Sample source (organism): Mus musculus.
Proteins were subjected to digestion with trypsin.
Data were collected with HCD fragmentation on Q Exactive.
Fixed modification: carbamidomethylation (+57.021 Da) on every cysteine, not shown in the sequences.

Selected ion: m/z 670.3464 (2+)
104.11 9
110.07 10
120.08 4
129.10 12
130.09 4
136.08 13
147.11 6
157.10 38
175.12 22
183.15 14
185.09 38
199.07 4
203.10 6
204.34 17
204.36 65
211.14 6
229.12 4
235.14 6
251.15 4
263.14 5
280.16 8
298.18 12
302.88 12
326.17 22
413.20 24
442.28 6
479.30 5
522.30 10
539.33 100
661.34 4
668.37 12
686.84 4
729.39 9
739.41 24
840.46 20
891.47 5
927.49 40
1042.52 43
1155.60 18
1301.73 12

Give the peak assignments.
m/z 175.12: y1
m/z 442.28: y4
m/z 539.33: y5
m/z 668.37: y6
m/z 739.41: y7
m/z 840.46: y8
m/z 927.49: y9
m/z 1042.52: y10
m/z 1155.60: y11
m/z 185.09: b2
m/z 298.18: b3
m/z 413.20: b4
m/z 522.30: y5-NH3
m/z 280.16: b3-H2O
m/z 157.10: a2
m/z 661.34: parent-H2O 2+
m/z 183.15: internal PL-CO
m/z 211.14: internal PL
m/z 229.12: internal LD
m/z 326.17: internal PLD

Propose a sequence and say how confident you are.
SPLDSTAEPPAVR
Chance of being right: 0.99

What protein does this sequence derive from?
SEC24 homolog C, COPII coat complex component (Sec24c, G3X972), residues 959 to 971.

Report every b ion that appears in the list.
b2, b3 and b4.